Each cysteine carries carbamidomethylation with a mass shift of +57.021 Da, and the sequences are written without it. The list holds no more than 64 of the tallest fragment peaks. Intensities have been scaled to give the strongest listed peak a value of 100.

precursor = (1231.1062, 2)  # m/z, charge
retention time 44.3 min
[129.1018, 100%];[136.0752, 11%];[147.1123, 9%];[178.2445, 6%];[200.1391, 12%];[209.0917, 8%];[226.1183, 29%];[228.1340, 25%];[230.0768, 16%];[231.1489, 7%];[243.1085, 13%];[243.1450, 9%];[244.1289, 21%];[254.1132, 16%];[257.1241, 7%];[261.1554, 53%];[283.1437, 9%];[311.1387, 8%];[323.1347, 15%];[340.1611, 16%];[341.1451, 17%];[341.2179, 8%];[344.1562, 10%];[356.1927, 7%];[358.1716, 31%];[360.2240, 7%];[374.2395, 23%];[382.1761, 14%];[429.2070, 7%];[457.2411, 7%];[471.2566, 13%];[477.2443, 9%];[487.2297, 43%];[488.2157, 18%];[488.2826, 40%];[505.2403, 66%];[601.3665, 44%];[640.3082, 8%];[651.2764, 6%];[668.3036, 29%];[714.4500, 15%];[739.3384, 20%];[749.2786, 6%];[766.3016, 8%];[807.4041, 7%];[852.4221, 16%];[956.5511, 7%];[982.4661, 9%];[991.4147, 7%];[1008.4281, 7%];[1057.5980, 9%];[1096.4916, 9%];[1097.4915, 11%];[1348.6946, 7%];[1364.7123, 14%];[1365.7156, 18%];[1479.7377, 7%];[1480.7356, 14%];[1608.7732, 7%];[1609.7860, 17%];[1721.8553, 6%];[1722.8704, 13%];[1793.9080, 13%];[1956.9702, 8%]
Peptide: NDKFYALEDGSYTNQILNINK as its M+1 isotope - fairly confident
PTMs: none
Molecular formula: C109H166N28O37
Monoisotopic mass: 2459.1969 Da
Intensity explained: 84%
Stretches of unproven order: N1-D2, G10-Y12, N14-Q15
Marked peaks: {"y1-H2O": 129.1018, "immonium Y": 136.0752, "y1": 147.1123, "internal LN-CO": 200.1391, "internal LN": 228.1340, "b2": 230.0768, "internal NQ": 243.1085, "y2-H2O": 243.1450, "y2-NH3": 244.1289, "y2": 261.1554, "internal FY-CO": 283.1437, "internal FY": 311.1387, "b3-H2O": 340.1611, "b3-NH3": 341.1451, "internal ILN": 341.2179, "internal TNQ": 344.1562, "internal NQI": 356.1927, "b3": 358.1716, "y3": 374.2395, "internal FYA": 382.1761, "internal TNQI": 457.2411, "y4-NH3": 471.2566, "a4": 477.2443, "b4-H2O": 487.2297, "b4-NH3": 488.2157, "y4": 488.2826, "b4": 505.2403, "y5": 601.3665, "a5": 640.3082, "b5-NH3": 651.2764, "b5": 668.3036, "y6": 714.4500, "b6": 739.3384, "b7": 852.4221, "y8": 956.5511, "y9": 1057.5980, "b9": 1096.4916, "b9+i": 1097.4915, "y12": 1364.7123, "y12+i": 1365.7156, "y13": 1479.7377, "y13+i": 1480.7356, "y14": 1608.7732, "y14+i": 1609.7860, "y15": 1721.8553, "y15+i": 1722.8704}

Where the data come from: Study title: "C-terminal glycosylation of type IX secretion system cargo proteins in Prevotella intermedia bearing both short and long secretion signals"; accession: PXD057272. This sample is of Prevotella intermedia ATCC 25611 = DSM 20706 origin. Recorded for this sample: strain: ATCC 25611; medium: brain-heart infusion and tryptic soy broth with hemin, vitamin K and cysteine; time: 24 h growth. Peptides were generated by digestion with trypsin. The mass spectrometer used for acquisition was Orbitrap Fusion Lumos.